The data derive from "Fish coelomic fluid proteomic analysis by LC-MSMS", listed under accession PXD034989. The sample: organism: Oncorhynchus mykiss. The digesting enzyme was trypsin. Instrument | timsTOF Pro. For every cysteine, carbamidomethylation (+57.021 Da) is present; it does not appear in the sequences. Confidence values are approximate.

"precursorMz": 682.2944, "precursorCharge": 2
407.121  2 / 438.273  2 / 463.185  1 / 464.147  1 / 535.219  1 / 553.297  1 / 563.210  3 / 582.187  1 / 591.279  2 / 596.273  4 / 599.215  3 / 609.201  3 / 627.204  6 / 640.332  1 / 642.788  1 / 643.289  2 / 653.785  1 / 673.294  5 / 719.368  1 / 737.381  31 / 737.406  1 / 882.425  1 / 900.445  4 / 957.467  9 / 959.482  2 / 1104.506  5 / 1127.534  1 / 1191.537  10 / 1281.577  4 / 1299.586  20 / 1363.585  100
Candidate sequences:
1. GDSM[+15.9949]GYPSDYKK (99%)
Chemical formula: C58H86N14O22S
Calculated mass: 1362.5762 Da
Intensity explained: 86%
Backbone bonds with an ion: 9 of 11
Precursor neutral mass: 1362.574 Da
Explained peaks:
407.121  b4+
438.273  y3+
463.185  int(YPSD)
464.147  b5+
553.297  y4+
563.210  b6-CH4SO+
591.279  int(PSDYK)
596.273  y10++
599.215  a6+
609.201  b6-H2O+
627.204  b6+
640.332  y5+
653.785  y11++
673.294  precursor-H2O++
719.368  y6-H2O+
737.381  y6+
882.425  y7-H2O+
900.445  y7+
957.467  y8+
1104.506  y9+
1127.534  y10-CH4SO+
1191.537  y10+
1363.585  precursor+